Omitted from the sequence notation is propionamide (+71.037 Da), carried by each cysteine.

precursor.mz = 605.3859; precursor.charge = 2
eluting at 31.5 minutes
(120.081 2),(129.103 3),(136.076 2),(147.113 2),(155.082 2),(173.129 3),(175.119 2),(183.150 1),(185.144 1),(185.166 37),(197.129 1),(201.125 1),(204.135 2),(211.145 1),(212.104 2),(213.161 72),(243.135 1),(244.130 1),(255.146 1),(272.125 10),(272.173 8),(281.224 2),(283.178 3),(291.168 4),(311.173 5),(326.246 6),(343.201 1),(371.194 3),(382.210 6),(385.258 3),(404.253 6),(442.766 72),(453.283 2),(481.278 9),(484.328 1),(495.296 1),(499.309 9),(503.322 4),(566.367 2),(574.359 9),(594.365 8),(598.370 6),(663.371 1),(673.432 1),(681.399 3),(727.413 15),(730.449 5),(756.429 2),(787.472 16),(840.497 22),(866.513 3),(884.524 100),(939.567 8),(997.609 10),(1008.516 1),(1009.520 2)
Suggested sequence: VIIPGGVAVLSGK (confidence 0.99)
Mods: none
Calculated mass: 1208.7493 Da
Backbone bonds with an ion: 11 of 12
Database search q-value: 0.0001
Interpreted peaks:
147.113: y1
204.135: y2
291.168: y3
404.253: y4
503.322: y5
574.359: y6
673.432: y7
730.449: y8
787.472: y9
884.524: y10
442.766: y10(2+)
997.609: y11
499.309: y11(2+)
213.161: b2
326.246: b3
129.103: y1-18
866.513: y10-18
185.166: a2
155.082: internal PG
173.129: internal LS-28
183.150: internal IP-28
201.125: internal LS
211.145: internal IP
212.104: internal PGG
311.173: internal PGGV
382.210: internal PGGVA
481.278: internal PGGVAV
Likely also present: GDVLVENVIPR, charge 2, m/z 605.85; its peaks: y1 175.119, b3 272.125, y2 272.173, y3 385.258, y4 484.328, y5 598.370, y6 727.413, y8 939.567

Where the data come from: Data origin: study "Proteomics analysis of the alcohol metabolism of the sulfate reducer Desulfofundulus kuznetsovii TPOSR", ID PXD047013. Organism of origin: Desulfofundulus sp. TPOSR. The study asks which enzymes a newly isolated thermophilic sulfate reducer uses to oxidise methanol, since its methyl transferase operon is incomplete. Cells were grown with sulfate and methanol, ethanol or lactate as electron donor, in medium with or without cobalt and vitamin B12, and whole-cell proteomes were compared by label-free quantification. Recorded for this sample: strain: TPOSR (DSM 110707); genome: GCF_011393055.1; material: cells; treatment: lactate (20 mM) as electron donor; time: mid-exponential phase. Digested with trypsin. Tandem mass spectra were obtained on Orbitrap Exploris 480 by means of HCD fragmentation.